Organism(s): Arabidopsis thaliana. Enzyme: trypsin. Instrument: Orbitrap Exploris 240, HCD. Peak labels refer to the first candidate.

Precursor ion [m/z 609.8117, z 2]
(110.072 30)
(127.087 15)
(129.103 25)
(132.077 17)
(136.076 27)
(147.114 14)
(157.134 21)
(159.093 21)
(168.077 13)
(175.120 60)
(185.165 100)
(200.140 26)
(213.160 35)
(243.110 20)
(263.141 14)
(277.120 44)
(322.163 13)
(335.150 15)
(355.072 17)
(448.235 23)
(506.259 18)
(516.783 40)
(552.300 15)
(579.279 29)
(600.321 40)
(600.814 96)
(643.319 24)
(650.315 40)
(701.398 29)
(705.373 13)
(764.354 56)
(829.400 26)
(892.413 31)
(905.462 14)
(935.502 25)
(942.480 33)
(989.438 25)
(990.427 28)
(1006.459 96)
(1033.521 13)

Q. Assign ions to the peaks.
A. y1 (175.120), y2 (335.150), y3 (448.235), y4 (579.279), y5 (650.315), y6 (764.354), y7 (892.413), y8 (1006.459), b2 (213.160), y8-17 (989.438), a2 (185.165), precursor-18^2 (600.814), internal-NQ (243.110)

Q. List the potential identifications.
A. LVNQNAMLC[Carbamidomethyl]R
Estimated confidence: 99%

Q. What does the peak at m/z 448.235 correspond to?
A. mz=448.235; ion=y3; description=the last 3 residues (LCR), charge 1+

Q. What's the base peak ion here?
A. That's a2 at m/z 185.165, in other words the first 2 residues (LV), charge 1+, minus CO.

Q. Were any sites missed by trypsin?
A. There are none.